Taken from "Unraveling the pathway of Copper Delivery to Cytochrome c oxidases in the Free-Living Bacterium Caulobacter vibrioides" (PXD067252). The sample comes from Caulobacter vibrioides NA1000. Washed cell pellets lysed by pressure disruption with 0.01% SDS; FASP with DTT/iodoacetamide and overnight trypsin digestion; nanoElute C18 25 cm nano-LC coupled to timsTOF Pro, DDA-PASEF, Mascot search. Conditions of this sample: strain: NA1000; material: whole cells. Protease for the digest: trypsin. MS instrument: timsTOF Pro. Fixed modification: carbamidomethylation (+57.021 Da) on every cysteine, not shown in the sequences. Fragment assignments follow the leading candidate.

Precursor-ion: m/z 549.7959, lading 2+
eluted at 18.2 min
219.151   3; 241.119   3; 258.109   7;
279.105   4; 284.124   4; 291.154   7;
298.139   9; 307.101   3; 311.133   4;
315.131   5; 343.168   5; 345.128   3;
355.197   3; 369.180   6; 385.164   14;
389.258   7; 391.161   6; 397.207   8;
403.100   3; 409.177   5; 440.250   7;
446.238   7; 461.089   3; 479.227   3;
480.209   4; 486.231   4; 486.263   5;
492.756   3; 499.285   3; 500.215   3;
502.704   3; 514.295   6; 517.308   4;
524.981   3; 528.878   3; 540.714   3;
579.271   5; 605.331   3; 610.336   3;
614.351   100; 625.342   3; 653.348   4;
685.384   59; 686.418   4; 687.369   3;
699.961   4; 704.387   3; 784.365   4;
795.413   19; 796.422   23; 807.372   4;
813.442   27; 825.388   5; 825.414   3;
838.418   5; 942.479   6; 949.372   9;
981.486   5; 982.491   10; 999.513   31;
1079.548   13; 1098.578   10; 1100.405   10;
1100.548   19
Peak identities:
* 517.308 = y5
* 614.351 = y6 +P
* 685.384 = y7 +A
* 813.442 = y8 +Q
* 942.479 = y9 +E
* 999.513 = y10 +G
* 499.285 = y5-H2O
* 796.422 = y8-NH3
* 981.486 = y10-H2O
* 982.491 = y10-NH3
* 1098.578 = prec
* 258.109 = int(EQ)
* 298.139 = int(APE)
* 315.131 = int(GEQ)
* 397.207 = int(PEAV)
Match: VGEQAPEAVAK
Probability: 99%
Monoisotopic mass: 1097.5717 Da
Intensity explained: 54%
Backbone bonds with an ion: 6 of 10
Protein: DUF4136 domain-containing protein (CCNA_03437, A0A0H3CCA5)
Protein's organism: Caulobacter vibrioides